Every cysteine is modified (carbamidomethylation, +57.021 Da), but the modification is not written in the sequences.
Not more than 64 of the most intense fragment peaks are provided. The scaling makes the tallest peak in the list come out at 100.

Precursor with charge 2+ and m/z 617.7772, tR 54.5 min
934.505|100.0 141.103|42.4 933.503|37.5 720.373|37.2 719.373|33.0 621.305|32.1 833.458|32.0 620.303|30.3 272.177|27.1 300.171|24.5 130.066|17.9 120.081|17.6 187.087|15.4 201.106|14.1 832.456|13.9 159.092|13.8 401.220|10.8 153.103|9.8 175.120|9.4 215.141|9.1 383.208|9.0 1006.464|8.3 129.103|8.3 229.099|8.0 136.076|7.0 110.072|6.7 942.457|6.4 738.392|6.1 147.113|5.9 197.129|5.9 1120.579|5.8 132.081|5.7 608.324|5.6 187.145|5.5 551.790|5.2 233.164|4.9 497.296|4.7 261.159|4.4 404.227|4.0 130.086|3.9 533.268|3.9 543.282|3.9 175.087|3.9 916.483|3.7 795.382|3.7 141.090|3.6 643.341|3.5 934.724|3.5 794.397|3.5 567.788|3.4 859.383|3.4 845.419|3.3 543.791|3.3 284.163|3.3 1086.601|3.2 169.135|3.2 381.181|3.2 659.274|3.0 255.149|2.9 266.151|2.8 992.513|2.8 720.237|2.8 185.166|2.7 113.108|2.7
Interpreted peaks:
* 147.113 = y1 +K
* 381.181 = y3 +M[+15.9949]S
* 659.274 = y5 +YD
* 859.383 = y7 +SL
* 1006.464 = y8 +F
* 229.099 = b2 +PM
* 129.103 = y1-18
* 130.086 = y1-17
* 942.457 = y8-64
* 201.106 = a2
* 120.081 = imm(F)
* 136.076 = imm(Y)
Candidate: PMFSLYDM[+15.9949]SK
Confidence in the match: 55%

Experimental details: The sample analysed here came from Danio rerio. Sample conditions: material: gastrointestinal tract. The digest was prepared with trypsin. Data were collected with HCD fragmentation on Q Exactive HF.